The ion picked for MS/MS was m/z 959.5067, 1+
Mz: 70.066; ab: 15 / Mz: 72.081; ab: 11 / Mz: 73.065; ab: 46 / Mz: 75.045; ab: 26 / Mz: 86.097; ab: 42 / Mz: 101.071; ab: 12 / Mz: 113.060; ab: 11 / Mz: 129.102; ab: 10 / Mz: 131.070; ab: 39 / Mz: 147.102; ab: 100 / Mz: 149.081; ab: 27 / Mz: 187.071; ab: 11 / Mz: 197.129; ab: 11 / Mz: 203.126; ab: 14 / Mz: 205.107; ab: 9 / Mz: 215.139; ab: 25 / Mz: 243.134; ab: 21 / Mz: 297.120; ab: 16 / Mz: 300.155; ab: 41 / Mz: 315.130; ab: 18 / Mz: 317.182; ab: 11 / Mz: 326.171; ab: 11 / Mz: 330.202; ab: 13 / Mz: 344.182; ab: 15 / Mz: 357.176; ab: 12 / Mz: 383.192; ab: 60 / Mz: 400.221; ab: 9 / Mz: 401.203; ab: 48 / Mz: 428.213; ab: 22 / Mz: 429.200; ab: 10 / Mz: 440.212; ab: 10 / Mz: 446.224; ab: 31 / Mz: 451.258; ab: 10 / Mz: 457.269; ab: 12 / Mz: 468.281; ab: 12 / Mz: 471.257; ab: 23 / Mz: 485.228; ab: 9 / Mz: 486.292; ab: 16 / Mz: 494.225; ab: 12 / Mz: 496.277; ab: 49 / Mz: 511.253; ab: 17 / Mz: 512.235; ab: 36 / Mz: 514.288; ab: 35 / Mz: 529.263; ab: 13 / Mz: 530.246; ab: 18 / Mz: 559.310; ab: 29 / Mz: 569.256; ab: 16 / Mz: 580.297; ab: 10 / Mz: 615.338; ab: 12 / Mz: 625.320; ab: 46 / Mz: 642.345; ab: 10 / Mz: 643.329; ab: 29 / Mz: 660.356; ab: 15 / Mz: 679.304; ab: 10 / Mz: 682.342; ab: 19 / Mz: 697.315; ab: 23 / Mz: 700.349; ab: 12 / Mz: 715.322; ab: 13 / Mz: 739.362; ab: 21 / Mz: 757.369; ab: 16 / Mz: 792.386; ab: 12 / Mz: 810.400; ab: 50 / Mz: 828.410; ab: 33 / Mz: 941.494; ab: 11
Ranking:
#1 GELTLEGGAL: 0.99
Mods: none; Chemical formula: C41H70N10O16; Explained intensity: 52%; Bond coverage: 8 of 9; Protein's organism: Homo sapiens
Fragment matches: 86.10 (L/I immonium), 187.07 (b2), 197.13 (internal-LT-H2O), 215.14 (internal-LT), 243.13 (internal-EL), 300.16 (b3), 315.13 (internal-EGGA), 317.18 (y4), 326.17 (internal-ELT-H2O), 344.18 (internal-ELT), 357.18 (internal-LEGG), 401.20 (b4), 428.21 (y5-H2O), 446.22 (y5), 457.27 (internal-ELTL), 486.29 (a5), 496.28 (b5-H2O), 514.29 (b5), 559.31 (y6), 615.34 (a6), 625.32 (b6-H2O), 642.35 (y7-H2O), 643.33 (b6), 660.36 (y7), 682.34 (b7-H2O), 700.35 (b7), 739.36 (b8-H2O), 757.37 (b8), 810.40 (b9-H2O), 828.41 (b9), 941.49 (parent-H2O)

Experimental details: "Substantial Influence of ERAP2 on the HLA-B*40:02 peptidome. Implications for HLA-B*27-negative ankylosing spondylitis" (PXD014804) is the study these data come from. Origin (species): Homo sapiens. Sample conditions: strain: HMy2.C1R transfected with HLA-B*40:02; material: B lymphoblastoid cells; extract: HLA class I-bound peptides (W6/32 immunoaffinity, acid elution). A protease was not used on the sample before the peptides were measured. Which instrument and fragmentation? Q Exactive and HCD.